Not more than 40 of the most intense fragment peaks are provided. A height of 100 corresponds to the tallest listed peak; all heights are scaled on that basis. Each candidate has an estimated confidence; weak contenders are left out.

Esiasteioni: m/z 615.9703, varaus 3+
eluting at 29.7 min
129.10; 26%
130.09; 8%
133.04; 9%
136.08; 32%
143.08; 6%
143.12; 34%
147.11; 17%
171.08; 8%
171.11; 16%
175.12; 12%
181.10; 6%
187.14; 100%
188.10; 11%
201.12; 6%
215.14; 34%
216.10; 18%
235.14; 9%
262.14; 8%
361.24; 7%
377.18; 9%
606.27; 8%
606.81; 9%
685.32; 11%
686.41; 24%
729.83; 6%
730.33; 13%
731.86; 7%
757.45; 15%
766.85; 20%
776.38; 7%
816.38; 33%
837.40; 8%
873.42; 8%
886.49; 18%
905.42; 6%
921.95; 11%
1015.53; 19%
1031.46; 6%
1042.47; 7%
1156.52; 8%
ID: TIVYNVNHEGLTNEDK
Assignment confidence: 99%
Other possibilities: -
Mods: none
Theoretical neutral mass: 1844.8905 Da
Precursor mass error: -0.7 ppm
Share of listed intensity explained: 67%
Bonds covered: 10 of 15
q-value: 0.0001
Residues whose order the peaks leave open: T1-I2, N5-V6, G10-L11, T12-E14
Fragment matches:
y1-H2O: 129.10
y1-NH3: 130.09
immonium Y: 136.08
internal-GL-CO: 143.12
y1: 147.11
internal-GL: 171.11
a2: 187.14
internal-TN-CO: 188.10
b2: 215.14
internal-TN: 216.10
y2: 262.14
internal-VYN: 377.18
y5: 606.27
y12 2+: 685.32
y13 2+: 766.85
y7: 776.38
y14 2+: 816.38
y8: 905.42
y9: 1042.47
y10: 1156.52

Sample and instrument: Proteolysis was carried out with trypsin.